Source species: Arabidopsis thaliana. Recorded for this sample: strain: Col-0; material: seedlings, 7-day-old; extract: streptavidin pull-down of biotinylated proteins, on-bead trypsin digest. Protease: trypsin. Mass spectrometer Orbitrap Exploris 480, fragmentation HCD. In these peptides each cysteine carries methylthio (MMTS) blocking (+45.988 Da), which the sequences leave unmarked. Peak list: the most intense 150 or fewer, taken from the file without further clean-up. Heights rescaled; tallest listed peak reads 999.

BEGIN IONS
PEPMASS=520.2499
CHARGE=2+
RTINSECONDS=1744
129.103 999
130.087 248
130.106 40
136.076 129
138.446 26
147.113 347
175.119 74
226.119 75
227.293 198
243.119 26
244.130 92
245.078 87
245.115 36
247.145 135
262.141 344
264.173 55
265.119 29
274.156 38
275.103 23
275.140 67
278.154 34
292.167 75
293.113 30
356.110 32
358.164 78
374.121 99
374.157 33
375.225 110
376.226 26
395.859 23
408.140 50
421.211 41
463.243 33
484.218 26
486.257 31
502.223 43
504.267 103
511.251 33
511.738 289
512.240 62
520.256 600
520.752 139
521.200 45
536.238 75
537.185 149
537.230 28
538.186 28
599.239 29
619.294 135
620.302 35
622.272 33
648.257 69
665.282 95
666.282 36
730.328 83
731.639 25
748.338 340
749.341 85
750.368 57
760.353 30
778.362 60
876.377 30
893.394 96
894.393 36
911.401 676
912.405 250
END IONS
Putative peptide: KYEDEIN[+0.9840]K
Certainty: confident, 99%
Formula: C45H70N10O18 | Monoisotopic mass: 1038.4870 Da | Precursor mass error: -1.6 ppm | Share of listed intensity explained: 86% | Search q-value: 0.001 | Residues whose order the peaks leave open: none
Marked peaks:
ion	m/z
y1	147.11
y2	262.14
y3	375.23
y4	504.27
y5	619.29
y6	748.34
y7	911.40
b2	292.17
b3	421.21
b4	536.24
b5	665.28
b6	778.36
b7	893.39
y1-H2O	129.10
y1-NH3	130.09
y2-H2O	244.13
y2-NH3	245.12
y4-H2O	486.26
y6-H2O	730.33
b2-H2O	274.16
b2-NH3	275.14
b5-NH3	648.26
b6-H2O	760.35
a2	264.17
a6	750.37
p-H2O++	511.25
p-NH3++	511.74
p++	520.26
ED internal	245.08
YE-CO internal	265.12
YE-H2O internal	275.10
YE internal	293.11
EDE-H2O internal	356.11
DEI internal	358.16
EDE internal	374.12
YED internal	408.14
YEDE internal	537.19
immonium Y	136.08
y1-H2O iso1	130.11
y3 iso1	376.23
p-NH3++ iso1	512.24
YEDE internal iso1	538.19
y5 iso1	620.30
b5 iso1	666.28
y6 iso1	749.34
b7 iso1	894.39
y7 iso1	912.41